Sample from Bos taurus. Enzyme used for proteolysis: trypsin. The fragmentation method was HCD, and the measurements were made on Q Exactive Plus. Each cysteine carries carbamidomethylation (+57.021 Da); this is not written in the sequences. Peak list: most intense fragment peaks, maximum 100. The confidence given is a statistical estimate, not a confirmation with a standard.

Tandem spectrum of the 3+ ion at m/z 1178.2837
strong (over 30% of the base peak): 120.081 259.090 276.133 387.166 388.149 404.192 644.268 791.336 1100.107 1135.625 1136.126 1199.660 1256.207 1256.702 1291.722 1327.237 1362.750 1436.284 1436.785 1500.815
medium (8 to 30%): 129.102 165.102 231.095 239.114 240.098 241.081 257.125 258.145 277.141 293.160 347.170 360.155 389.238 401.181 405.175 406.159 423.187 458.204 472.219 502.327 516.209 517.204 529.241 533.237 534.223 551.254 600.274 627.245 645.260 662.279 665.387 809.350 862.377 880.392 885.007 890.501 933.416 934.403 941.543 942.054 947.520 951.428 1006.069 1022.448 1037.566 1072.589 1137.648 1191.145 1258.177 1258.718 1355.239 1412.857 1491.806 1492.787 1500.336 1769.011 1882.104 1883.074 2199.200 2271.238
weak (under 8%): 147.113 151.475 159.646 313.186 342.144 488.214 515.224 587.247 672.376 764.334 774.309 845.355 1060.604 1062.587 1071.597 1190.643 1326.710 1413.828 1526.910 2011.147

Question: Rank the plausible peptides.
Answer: EEFQQFAAALQAGMEIGWLRPVIGPQYLLEK
Confidence: secure, 99%

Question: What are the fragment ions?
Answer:
  1256.70 y(11)+
  1436.79 y(26)++ isotope
  120.08 immonium F
  276.13 internal FQ
  1327.24 y(24)++
  1362.75 y(25)++
  1291.72 y(23)++
  1136.13 y(20)++ isotope
  1256.21 y(22)++
  1436.28 y(26)++
  259.09 b(2)+
  1100.11 y(19)++
  1199.66 y(21)++
  387.17 internal EFQ-H2O
  1135.63 y(20)++
  644.27 b(5)-H2O+
  388.15 b(3)-H2O+
  404.19 internal FQQ
  791.34 b(6)-H2O+
  516.21 b(4)-H2O+
  1191.15 y(21)-NH3++
  257.13 internal QQ
  389.24 y(3)+
  405.18 internal EFQ
  947.52 y(8)+
  662.28 b(5)+
  645.26 b(5)-NH3+
  1769.01 y(15)+
  534.22 b(4)+
  241.08 b(2)-H2O+
  406.16 b(3)+
  1500.34 y(27)++
  885.01 y(15)++
  1491.81 y(27)-NH3++
  809.35 b(6)+
  502.33 y(4)+
  1022.45 b(9)+
  533.24 internal EFQQ
  951.43 b(8)+
  347.17 internal QFA
  1006.07 y(17)++
  862.38 b(7)-H2O+
  880.39 b(7)+
  231.10 a(2)+
  1882.10 y(16)+
  258.15 y(2)-H2O+
  933.42 b(8)-H2O+
  941.54 y(16)++
  665.39 y(5)+
  2199.20 y(19)+
  934.40 b(8)-NH3+
  129.10 y(1)-H2O+
  890.50 y(7)+
  313.19 internal ALQ
  2011.15 y(17)+
  147.11 y(1)+
  1060.60 y(9)+
  1071.60 y(18)++
  1190.64 y(21)-H2O++
  1062.59 y(18)-H2O++

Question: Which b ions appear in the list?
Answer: b2, b3, b4, b5, b6, b7, b8 and b9.

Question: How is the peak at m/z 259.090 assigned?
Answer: The peak at m/z 259.090 comes from b(2)+, that is, the first 2 residues (EE), charge 1+.

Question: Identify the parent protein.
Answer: Zeta-crystallin (CRYZ, O97764), residues 277 to 307.

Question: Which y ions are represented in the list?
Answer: y1, y3, y4, y5, y7, y8, y9, y11, y15, y16, y17, y18, y19, y20, y21, y22, y23, y24, y25, y26 and y27.